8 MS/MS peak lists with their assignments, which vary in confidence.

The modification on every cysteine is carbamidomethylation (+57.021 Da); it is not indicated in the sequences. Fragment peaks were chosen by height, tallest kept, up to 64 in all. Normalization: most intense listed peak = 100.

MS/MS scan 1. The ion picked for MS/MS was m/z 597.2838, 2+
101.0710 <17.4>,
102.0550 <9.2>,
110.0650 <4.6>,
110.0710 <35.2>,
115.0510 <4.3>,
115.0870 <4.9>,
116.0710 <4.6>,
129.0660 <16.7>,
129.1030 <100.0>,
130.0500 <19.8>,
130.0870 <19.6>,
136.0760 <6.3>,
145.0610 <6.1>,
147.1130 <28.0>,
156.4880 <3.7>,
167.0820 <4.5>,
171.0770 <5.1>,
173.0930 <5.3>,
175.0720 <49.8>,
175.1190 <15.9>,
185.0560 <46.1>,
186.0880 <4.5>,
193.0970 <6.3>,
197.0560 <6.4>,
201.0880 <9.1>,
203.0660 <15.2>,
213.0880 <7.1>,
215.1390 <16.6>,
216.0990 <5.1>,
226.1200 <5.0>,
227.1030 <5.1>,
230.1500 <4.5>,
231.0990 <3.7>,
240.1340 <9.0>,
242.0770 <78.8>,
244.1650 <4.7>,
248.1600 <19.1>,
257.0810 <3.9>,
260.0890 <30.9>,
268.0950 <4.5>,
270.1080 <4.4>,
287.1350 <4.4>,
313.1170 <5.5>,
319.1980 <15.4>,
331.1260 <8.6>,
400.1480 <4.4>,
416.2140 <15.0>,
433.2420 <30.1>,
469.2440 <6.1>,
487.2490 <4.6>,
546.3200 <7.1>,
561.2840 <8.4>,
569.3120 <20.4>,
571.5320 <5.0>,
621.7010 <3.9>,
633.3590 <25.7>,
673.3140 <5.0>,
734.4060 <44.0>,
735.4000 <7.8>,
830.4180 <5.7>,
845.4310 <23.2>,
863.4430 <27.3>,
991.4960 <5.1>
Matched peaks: y1 +K 147.1130 | y2 +T 248.1600 | y3 +A 319.1980 | y4 +N 433.2420 | y5 +I 546.3200 | y6 +S 633.3590 | y7 +T 734.4060 | y8 +E 863.4430 | y10 +GA 991.4960 | b2 +DS 203.0660 | b3 +G 260.0890 | b4 +A 331.1260 | y1-H2O 129.1030 | y1-NH3 130.0870 | y2-H2O 230.1500 | y4-NH3 416.2140 | y8-H2O 845.4310 | y10-H2O++ 487.2490 | b2-H2O 185.0560 | b3-H2O 242.0770 | b4-H2O 313.1170 | a2 175.0720 | internal GA-CO 101.0710 | internal GA 129.0660 | internal SG 145.0610 | internal AT 173.0930 | internal NA 186.0880 | internal AE 201.0880 | internal ET-H2O 213.0880 | internal SGA 216.0990 | internal ET 231.0990 | internal NAT 287.1350 | Imm-E 102.0550
Putative peptide: DSGAETSINATK (secure)
Precursor mass error: -3.4 ppm

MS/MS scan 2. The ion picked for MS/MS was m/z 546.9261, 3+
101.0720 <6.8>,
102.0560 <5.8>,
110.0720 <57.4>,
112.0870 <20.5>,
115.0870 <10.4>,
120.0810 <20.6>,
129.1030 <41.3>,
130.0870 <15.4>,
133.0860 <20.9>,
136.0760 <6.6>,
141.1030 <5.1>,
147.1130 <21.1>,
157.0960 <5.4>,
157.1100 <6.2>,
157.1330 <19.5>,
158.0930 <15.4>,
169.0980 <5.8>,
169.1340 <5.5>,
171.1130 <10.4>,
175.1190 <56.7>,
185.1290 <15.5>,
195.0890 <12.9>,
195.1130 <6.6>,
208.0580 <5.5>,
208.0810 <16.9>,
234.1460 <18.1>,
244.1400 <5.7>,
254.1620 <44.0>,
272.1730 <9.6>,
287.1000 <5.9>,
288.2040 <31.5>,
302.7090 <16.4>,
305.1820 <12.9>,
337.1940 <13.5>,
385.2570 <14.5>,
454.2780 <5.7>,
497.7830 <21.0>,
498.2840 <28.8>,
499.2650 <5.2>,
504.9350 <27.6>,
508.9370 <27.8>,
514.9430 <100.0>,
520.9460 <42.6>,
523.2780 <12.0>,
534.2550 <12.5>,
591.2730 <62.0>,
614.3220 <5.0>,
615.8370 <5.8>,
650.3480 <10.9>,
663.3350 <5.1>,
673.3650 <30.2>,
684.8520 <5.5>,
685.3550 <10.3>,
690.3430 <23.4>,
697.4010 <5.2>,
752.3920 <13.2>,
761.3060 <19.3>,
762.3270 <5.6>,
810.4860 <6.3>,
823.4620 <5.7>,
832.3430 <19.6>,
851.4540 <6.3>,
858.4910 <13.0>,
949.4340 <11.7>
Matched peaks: y1 +K 147.1130 | y2 +S 234.1460 | y3 +A 305.1820 | y6 +GGD 534.2550 | y7 +G 591.2730 | y8 +V 690.3430 | b2 +RP 254.1620 | b8 949.4340 | y1-H2O 129.1030 | y1-NH3 130.0870 | b3-H3PO4 337.1940 | b4-H3PO4 523.2780 | b6-H2O 761.3060 | b7-H3PO4 752.3920 | b7-H2O 832.3430 | b8-H3PO4 851.4540 | internal GGGD 287.1000 | Imm-R-NH3 112.0870
Putative peptide: RPT(ph)WASAVVGGGDASK (favoured); alternatively RPTWAS(ph)AVVGGGDASK (outside chance)
These differ only in where the modification sits.

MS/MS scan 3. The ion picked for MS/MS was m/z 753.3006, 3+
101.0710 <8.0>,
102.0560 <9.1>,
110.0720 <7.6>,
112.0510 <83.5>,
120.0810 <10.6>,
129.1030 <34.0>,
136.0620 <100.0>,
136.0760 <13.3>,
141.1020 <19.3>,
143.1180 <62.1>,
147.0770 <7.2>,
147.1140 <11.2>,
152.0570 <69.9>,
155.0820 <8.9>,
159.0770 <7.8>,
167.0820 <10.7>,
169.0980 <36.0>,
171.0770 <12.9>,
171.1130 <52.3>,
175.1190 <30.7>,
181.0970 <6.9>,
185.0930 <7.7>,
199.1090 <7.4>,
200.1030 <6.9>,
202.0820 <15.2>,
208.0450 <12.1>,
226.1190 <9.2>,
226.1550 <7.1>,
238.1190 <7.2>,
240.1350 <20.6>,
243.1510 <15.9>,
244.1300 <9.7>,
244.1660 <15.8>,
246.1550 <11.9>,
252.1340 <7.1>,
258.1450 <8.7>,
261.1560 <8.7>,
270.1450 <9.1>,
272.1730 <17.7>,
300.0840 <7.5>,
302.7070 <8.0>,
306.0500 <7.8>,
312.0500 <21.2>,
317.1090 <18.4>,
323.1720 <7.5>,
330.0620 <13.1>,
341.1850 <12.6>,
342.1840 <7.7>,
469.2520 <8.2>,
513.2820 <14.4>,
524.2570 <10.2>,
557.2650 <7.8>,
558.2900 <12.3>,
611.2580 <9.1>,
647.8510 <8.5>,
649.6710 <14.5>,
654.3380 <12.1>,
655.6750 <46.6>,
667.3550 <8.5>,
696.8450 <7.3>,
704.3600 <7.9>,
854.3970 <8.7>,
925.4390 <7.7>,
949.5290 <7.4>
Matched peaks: y1 +R 175.1190 | y2 +P 272.1730 | b2 +GL 171.1130 | a2 143.1180 | Imm-E 102.0560
Putative peptide: GLASEVDDTGDEEEDDT(ph)KPR (outside chance); alternatively GLAS(ph)EVDDTGDEEEDDTKPR (outside chance); alternatively GLASEVDDT(ph)GDEEEDDTKPR (outside chance)
These differ only in where the modification sits.

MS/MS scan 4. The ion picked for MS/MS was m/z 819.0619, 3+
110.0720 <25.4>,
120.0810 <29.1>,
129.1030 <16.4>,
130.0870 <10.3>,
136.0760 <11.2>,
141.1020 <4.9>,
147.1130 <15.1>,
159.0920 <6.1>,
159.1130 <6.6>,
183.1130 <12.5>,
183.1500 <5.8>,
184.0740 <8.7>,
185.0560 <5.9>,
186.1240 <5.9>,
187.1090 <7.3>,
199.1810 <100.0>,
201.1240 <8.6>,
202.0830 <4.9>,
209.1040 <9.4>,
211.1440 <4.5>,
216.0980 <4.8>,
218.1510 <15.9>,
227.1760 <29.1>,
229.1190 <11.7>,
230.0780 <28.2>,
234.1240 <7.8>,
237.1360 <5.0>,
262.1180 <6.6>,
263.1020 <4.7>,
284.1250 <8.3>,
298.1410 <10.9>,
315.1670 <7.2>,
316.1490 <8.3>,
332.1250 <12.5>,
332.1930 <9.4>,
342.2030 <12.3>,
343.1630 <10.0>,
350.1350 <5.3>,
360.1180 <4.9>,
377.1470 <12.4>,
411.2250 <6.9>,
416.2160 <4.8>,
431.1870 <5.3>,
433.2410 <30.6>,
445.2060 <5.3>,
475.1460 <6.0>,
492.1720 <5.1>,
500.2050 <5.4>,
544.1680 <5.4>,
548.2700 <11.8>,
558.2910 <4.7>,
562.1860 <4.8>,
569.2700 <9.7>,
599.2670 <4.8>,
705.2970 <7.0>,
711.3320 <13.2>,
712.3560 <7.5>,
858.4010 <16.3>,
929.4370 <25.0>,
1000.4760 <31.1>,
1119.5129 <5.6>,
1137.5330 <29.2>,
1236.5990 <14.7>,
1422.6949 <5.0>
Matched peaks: y1 +K 147.1130 | y2 +A 218.1510 | y3 +N 332.1930 | y4 +T 433.2410 | y5 +D 548.2700 | y6 +Y 711.3320 | y7 +F 858.4010 | y8 +A 929.4370 | y9 +A 1000.4760 | y10 +H 1137.5330 | y10++ 569.2700 | y11 +V 1236.5990 | y13 +SV 1422.6949 | b2 +IL 227.1760 | b3 +D 342.2030 | b20++ 1119.5129 | y1-H2O 129.1030 | y1-NH3 130.0870 | y2-NH3 201.1240 | y3-NH3 315.1670 | y4-NH3 416.2160 | a2 199.1810 | internal SV-CO 159.1130 | internal SV 187.1090 | internal DN-CO 202.0830 | internal HA 209.1040 | internal TN 216.0980 | internal LD 229.1190 | internal DN 230.0780 | internal NF-CO 234.1240 | internal VH 237.1360 | internal NF 262.1180 | internal FD 263.1020 | internal SVE-H2O 298.1410 | internal SVE 316.1490 | internal FDS-H2O 332.1250 | internal LDN 343.1630 | internal FDS 350.1350 | internal DNF 377.1470 | internal DNFD 492.1720 | Imm-H 110.0720 | Imm-F 120.0810 | Imm-Y 136.0760
Putative peptide: ILDNFDSVESVVHAAFYDTNAK (secure)
Precursor mass error: -2.6 ppm

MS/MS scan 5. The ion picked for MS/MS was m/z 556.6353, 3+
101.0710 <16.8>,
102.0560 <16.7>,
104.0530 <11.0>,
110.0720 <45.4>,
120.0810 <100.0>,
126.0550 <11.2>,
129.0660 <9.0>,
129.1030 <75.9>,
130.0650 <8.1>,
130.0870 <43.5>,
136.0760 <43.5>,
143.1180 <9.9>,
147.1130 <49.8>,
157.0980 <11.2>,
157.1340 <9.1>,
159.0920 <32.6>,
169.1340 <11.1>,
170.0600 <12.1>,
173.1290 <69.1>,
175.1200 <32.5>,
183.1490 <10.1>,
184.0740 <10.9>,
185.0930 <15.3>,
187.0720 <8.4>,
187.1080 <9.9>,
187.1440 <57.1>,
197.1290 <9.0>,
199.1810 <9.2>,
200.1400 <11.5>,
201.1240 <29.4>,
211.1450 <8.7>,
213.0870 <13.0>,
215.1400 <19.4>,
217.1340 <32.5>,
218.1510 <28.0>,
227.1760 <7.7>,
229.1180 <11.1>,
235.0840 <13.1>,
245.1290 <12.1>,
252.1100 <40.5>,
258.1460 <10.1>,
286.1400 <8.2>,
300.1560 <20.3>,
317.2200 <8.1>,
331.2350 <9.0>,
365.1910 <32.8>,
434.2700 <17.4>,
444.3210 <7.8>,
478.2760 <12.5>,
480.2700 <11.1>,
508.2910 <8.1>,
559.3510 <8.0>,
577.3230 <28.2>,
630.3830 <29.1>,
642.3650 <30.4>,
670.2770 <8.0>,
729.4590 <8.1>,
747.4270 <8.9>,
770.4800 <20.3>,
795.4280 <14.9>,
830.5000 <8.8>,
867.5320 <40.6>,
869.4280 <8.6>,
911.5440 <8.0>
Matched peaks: y1 +K 147.1130 | y2 +A 218.1510 | y3 +L 331.2350 | y4 +L 444.3210 | y5 +D 559.3510 | y6 +A 630.3830 | y7 +V 729.4590 | y8 +T 830.5000 | y9++ +E 480.2700 | b2 +NH 252.1100 | b3 +I 365.1910 | b4 +L 478.2760 | y1-H2O 129.1030 | y1-NH3 130.0870 | y2-H2O 200.1400 | y2-NH3 201.1240 | b2-NH3 235.0840 | internal VAD 286.1400 | internal ADL 300.1560 | Imm-E 102.0560 | Imm-H 110.0720
Putative peptide: NHILSSGETVADLLAK (secure)
Precursor mass error: -3.0 ppm

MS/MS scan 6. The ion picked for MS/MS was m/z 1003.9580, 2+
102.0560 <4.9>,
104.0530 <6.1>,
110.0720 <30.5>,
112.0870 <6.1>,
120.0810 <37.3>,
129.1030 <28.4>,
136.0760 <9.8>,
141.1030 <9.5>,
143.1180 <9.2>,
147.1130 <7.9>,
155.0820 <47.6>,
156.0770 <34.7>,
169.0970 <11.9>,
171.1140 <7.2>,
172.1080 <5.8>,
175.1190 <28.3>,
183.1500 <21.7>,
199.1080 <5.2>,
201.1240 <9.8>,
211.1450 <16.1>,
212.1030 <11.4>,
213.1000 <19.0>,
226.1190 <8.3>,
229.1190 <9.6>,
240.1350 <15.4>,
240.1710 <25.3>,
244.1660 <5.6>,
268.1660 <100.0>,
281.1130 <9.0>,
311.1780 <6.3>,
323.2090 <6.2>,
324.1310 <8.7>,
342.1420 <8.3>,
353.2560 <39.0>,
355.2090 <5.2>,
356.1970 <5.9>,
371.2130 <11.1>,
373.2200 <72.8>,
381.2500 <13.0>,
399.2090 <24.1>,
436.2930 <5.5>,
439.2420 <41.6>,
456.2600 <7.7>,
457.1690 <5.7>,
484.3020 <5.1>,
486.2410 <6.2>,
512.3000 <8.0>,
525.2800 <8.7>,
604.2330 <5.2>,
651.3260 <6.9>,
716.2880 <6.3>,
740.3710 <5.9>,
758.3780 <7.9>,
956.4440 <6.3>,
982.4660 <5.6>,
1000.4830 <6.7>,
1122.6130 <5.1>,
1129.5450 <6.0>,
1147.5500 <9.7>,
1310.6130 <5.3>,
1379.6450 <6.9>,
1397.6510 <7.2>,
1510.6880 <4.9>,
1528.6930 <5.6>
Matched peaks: y1 +R 175.1190 | y3 +PT 373.2200 | b2 +LP 211.1450 | b3 +G 268.1660 | b4 +I 381.2500 | y3-H2O 355.2090 | y3-NH3 356.1970 | y4-H3PO4 456.2600 | y8-H3PO4 758.3780 | y10-H3PO4 1000.4830 | y11-H3PO4 1147.5500 | y12-H3PO4 1310.6130 | y13-H3PO4 1397.6510 | y14-H3PO4 1528.6930 | a2 183.1500 | a3 240.1710 | a4 353.2560 | internal GI-CO 143.1180 | internal PG 155.0820 | internal GI 171.1140 | internal PT 199.1080 | internal PGIM 399.2090 | internal PGIMS 486.2410 | Imm-M 104.0530 | Imm-R-NH3 112.0870 | Imm-F 120.0810 | Imm-Y 136.0760
Putative peptide: LPGIMSYFNQSGAST(ph)PTR (favoured); alternatively LPGIMSYFNQS(ph)GASTPTR (outside chance); alternatively LPGIMSYFNQSGAS(ph)TPTR (outside chance)
These differ only in where the modification sits.

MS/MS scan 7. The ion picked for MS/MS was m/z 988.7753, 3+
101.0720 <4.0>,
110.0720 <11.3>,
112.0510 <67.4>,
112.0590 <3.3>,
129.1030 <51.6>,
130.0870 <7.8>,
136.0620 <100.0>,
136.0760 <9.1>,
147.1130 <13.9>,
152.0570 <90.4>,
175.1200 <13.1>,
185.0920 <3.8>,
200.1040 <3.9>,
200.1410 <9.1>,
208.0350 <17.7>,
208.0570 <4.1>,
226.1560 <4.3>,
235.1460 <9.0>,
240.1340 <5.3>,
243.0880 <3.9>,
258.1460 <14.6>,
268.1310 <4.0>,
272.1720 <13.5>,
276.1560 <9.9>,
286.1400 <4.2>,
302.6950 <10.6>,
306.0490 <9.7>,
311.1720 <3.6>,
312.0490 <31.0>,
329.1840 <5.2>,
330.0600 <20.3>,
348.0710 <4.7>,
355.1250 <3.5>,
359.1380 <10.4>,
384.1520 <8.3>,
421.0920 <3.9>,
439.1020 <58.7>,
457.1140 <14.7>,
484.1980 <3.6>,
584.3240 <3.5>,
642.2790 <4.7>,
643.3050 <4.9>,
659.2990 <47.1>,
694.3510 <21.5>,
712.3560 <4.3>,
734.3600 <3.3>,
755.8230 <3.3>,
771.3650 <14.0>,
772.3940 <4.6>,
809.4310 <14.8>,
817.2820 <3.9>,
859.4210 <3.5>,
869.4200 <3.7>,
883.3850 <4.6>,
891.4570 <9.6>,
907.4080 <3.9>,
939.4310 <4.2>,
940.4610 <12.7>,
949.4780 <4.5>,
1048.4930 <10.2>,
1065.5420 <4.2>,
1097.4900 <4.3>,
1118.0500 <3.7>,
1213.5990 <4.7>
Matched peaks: y1 +K 147.1130 | y2 +E 276.1560 | y6 659.2990 | y7 +I 772.3940 | y8 +S 859.4210 | y11 +PKE 1213.5990 | y20++ 1097.4900 | b2 +AK 200.1410 | b3 +E 329.1840 | b6 +DQA 643.3050 | b7 +Q 771.3650 | y1-H2O 129.1030 | y1-NH3 130.0870 | y2-H2O 258.1460 | y6-NH3 642.2790 | y14-H3PO4++ 734.3600 | y20-H3PO4++ 1048.4930 | b3-H2O 311.1720 | Imm-Q 101.0720
Putative peptide: AKEDQAQPSVETDGNT(ph)PKESIPNGDEK (probable)
Precursor mass error: +0.2 ppm

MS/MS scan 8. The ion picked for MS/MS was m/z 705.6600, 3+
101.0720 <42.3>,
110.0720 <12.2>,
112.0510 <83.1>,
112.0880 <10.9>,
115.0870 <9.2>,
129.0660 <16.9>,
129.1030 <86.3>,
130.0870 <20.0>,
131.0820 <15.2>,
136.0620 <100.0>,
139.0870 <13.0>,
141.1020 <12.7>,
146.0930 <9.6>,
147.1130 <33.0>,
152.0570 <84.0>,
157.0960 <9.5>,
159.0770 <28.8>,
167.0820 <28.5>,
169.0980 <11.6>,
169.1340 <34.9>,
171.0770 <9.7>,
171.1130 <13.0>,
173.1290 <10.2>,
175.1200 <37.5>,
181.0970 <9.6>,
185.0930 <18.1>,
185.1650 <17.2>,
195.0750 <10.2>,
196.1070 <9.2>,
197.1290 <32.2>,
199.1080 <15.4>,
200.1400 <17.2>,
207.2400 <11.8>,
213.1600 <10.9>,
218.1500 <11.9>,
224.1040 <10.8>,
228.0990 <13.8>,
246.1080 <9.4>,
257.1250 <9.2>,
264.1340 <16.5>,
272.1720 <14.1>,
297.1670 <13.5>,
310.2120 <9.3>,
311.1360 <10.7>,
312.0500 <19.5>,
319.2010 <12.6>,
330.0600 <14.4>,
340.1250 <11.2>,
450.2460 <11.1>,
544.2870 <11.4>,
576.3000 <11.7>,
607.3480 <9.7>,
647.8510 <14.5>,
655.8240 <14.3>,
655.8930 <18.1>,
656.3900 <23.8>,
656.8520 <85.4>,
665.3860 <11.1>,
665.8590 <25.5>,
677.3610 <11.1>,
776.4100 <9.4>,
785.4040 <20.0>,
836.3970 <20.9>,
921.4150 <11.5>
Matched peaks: y1 +K 147.1130 | y2 +A 218.1500 | y3 +T 319.2010 | y5 +QE 576.3000 | b2 +TG 159.0770 | b3 +S 246.1080 | y1-H2O 129.1030 | y1-NH3 130.0870 | y2-H2O 200.1400 | y15-H3PO4++ 785.4040 | b3-H2O 228.0990 | a2 131.0820 | Imm-Q 101.0720 | Imm-R-NH3 112.0880
Putative peptide: TGSTTPS(ph)AGRSLDLDQETAK (uncertain); alternatively TGSTTPSAGRS(ph)LDLDQETAK (outside chance); alternatively TGSTT(ph)PSAGRSLDLDQETAK (outside chance)
These differ only in where the modification sits.

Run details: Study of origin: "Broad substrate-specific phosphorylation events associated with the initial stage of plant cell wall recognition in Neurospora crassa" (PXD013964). The sample was sourced from Neurospora crassa. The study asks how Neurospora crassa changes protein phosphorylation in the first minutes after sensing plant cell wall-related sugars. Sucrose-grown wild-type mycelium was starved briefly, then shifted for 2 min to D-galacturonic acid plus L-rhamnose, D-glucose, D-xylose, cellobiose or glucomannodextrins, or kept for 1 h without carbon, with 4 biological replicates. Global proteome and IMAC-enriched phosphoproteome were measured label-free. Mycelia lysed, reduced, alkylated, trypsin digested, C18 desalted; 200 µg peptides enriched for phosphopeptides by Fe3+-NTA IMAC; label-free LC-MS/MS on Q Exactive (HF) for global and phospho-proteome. Enzyme used for proteolysis: trypsin.